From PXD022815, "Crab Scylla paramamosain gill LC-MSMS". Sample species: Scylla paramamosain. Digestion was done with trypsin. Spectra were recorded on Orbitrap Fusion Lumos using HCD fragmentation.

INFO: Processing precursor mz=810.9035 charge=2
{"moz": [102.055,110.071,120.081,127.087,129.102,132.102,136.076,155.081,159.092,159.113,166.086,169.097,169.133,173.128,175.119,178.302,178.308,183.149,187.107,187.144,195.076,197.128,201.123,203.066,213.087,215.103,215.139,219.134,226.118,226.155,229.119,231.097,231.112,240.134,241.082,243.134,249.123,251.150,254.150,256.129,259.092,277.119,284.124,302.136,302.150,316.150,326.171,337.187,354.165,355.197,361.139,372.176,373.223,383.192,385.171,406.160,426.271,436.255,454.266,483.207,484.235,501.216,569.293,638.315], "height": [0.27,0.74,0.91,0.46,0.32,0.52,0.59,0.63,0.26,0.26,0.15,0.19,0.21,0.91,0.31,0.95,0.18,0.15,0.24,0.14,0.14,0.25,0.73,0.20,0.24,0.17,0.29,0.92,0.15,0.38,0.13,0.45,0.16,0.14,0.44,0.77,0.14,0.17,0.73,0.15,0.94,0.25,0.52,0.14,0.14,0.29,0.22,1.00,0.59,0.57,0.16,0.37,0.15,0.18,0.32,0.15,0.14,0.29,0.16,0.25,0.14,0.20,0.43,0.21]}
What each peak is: 259.092 is b2 | 219.134 is y2 | 120.081 is imm. F | 254.150 is internal-PGV | 201.123 is y2-18 | 354.165 is b3-18 | 355.197 is internal-PGVT | 132.102 is y1 | 284.124 is internal-VDS-18 | 231.097 is a2 | 241.082 is b2-18 | 569.293 is internal-PGVTVD | 372.176 is b3 | 316.150 is internal-TVD | 102.055 is a1 | 483.207 is b4-18 | 501.216 is b4 | 454.266 is internal-PGVTV | 302.136 is internal-VDS | 302.150 is internal-FPG
Candidate sequences:
- EELEFPGVTVDSVSL 80%
Observed mass: 1619.792 Da